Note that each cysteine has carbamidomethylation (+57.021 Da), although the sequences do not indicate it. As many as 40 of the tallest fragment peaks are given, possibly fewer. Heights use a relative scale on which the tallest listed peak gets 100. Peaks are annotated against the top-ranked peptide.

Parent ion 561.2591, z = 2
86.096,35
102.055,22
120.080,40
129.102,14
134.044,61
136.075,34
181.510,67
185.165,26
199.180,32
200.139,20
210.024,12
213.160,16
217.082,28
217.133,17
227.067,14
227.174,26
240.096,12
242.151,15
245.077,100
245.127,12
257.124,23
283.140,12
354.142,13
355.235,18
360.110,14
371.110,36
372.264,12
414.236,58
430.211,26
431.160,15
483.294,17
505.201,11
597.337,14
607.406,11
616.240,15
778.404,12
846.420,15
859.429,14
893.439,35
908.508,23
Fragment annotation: {"134.044": "y1 +D", "227.174": "b2 +LL", "355.235": "b3 +Q", "483.294": "b4 +Q", "597.337": "b5 +N", "859.429": "b7 +FD", "245.077": "y2-H2O", "360.110": "y3-H2O", "199.180": "a2", "505.201": "internal-QNFD", "86.096": "L/I immonium", "102.055": "E immonium", "120.080": "F immonium"}
Candidate peptides:
* LLQQNFDED	almost certain
Mods: none; Formula: C48H72N12O19; Calculated monoisotopic mass: 1120.5037 Da; Matched intensity: 40%; Bonds covered: 6 of 8; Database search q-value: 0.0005; From protein: UV excision repair protein RAD23 homolog B (RAD23B, P54727); Location: 401-409; Species: Homo sapiens; Specificity: one end was not made by the enzyme

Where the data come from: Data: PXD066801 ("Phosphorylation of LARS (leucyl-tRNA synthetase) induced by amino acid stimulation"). Sample source (organism): Homo sapiens. Enzyme used for proteolysis: trypsin. The instrument used was Orbitrap Eclipse.